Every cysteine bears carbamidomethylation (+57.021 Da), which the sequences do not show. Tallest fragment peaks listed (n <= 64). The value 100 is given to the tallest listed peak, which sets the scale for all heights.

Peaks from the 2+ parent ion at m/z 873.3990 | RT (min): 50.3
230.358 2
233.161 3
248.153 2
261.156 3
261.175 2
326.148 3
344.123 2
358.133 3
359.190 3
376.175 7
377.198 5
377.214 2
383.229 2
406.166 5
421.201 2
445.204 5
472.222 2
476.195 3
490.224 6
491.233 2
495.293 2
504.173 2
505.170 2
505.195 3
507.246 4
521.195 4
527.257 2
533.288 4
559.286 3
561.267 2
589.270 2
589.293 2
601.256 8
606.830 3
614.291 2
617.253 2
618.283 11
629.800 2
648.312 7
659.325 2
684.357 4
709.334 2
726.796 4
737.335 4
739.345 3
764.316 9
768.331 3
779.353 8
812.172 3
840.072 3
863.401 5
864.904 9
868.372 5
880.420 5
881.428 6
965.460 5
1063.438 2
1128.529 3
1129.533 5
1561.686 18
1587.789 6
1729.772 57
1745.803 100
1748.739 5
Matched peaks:
ion	m/z
y2	248.15
y3	377.20
y5	533.29
y6	648.31
y7	779.35
y9	965.46
y10	1128.53
b2	261.16
b4	490.22
b5	618.28
b7	880.42
y3-H2O	359.19
b4-H2O	472.22
b5-NH3	601.26
b6-NH3	764.32
b7-NH3	863.40
a2	233.16
int(DNQ)	358.13
int(NQY)	406.17
int(DNQY)	521.20
Top candidate: FLDNQYVSMDGVETK
Probability correct: 0.99
Chemical formula: C76H116N18O27S
Precursor error: -8.2 ppm
Explained intensity: 25%
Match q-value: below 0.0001
Precursor neutral mass: 1744.783 Da
Stretches of unproven order: F1-L2, D3-N4, G11-V12, T14-K15

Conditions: Proteins were cut into peptides with trypsin.